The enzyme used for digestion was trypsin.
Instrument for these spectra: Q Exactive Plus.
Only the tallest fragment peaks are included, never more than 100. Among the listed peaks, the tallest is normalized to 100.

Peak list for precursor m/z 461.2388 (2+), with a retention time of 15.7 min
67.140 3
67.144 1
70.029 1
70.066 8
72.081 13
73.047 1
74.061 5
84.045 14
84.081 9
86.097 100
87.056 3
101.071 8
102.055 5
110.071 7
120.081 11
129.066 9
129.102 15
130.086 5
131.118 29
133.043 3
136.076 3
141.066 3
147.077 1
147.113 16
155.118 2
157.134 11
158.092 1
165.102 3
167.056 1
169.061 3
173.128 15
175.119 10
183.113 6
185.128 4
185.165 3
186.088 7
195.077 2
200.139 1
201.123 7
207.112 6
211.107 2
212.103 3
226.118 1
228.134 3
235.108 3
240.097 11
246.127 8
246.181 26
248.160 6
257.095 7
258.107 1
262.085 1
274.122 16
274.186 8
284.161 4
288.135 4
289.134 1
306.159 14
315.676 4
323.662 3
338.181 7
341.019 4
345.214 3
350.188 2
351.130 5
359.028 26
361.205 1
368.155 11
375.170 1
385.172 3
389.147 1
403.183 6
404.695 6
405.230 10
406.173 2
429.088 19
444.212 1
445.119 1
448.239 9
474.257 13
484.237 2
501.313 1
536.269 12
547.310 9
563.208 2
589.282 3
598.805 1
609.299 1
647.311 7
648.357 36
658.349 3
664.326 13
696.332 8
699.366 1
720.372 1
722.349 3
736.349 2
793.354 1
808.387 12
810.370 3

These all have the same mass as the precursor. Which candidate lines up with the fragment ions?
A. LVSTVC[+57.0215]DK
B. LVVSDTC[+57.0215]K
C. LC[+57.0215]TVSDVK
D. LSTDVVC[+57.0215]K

LC[+57.0215]TVSDVK, choice C.

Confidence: near certain
What each peak is:
72.081 V immonium
74.061 T immonium
84.081 K-17 immonium
86.097 L/I immonium
129.102 y1-18
130.086 y1-17
133.043 C(cam) immonium
147.113 y1
246.127 a2
246.181 y2
274.122 b2
315.676 y6-18^2
361.205 y3
375.170 b3
403.183 TVSD internal
404.695 y7^2
448.239 y4
547.310 y5
648.357 y6
808.387 y7